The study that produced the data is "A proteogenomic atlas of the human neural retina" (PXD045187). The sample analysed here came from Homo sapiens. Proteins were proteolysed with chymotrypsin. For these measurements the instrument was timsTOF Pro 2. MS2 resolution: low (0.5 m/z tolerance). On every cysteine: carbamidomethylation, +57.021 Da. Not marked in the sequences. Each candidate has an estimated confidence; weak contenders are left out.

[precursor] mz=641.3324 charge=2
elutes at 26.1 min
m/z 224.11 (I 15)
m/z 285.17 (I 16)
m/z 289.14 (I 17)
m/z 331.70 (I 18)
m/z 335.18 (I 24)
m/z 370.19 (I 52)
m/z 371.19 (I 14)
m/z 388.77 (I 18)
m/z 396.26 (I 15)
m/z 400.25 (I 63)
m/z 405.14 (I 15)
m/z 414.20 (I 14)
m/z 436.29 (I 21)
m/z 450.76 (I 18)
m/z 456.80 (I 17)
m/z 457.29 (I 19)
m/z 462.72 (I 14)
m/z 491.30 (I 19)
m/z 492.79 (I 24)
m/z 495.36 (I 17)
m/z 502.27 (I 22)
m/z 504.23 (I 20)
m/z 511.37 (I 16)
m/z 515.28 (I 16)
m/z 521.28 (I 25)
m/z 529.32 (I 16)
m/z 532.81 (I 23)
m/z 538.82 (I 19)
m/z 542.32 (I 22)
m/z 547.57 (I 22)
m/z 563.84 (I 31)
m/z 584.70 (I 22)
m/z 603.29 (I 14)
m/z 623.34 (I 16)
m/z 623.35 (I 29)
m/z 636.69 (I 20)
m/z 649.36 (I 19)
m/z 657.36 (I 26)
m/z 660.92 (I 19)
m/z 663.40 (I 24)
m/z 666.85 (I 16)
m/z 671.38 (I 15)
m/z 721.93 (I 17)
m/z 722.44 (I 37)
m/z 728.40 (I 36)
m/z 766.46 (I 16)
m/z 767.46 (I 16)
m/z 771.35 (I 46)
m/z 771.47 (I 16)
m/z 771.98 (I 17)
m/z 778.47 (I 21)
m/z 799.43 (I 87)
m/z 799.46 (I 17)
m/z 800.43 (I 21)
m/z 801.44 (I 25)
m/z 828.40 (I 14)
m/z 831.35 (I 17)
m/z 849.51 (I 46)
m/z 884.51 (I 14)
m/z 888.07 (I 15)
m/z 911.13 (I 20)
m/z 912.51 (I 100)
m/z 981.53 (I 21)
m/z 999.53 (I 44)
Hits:
1) GRIAICGAISTY, probability 99%
PTMs: only the fixed ones; Calculated monoisotopic mass: 1280.6547 Da; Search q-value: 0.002; Source protein: Prostaglandin reductase 1 (PTGR1, Q14914); Protein positions: 234-245; Organism: Homo sapiens; Precursor neutral mass: 1280.650 Da; Residues the ladder does not order: G1-A4, T11-Y12
Peak labels:
- y3, 370.19
- y3 13C, 371.19
- b8^2, 400.25
- b5, 511.37
- b6, 671.38
- b7, 728.40
- y7, 771.35
- b8, 799.43
- y8, 884.51
- b9, 912.51
- b10-18, 981.53
- b10, 999.53